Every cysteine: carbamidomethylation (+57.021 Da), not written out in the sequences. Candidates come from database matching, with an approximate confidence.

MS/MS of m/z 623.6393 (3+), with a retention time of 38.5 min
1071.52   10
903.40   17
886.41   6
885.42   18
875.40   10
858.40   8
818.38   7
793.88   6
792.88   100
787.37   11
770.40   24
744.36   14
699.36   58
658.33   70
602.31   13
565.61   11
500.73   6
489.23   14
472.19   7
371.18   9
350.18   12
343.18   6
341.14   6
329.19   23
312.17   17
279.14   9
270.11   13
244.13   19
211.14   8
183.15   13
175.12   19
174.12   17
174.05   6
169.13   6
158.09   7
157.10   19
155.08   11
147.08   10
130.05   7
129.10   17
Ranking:
#1 VGQPGDAGAAGPVAPLCPGR with a sodium ion in place of a proton (+21.982 Da) (unlocalised): 0.90
Explained peaks: 129.10 a2, 155.08 int. PG, 157.10 b2, 158.09 y1-NH3, 175.12 y1, 183.15 int. PL-CO, 211.14 int. PL, 312.17 y3-NH3, 329.19 y3, 350.18 y6 2+, 371.18 int. PLC, 472.19 y4-NH3, 489.23 y4, 602.31 y5, 699.36 y6, 744.36 y16 2+, 770.40 y7, 792.88 y17 2+, 875.40 a11, 885.42 y19 2+, 903.40 b11

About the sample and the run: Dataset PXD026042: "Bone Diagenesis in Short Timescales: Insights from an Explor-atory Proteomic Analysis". The biological source of the sample is Rattus rattus. Sample conditions: material: limb bone; extract: acid-insoluble guanidine hydrochloride extract. Protein digestion was performed with trypsin. Run on Q Exactive HF.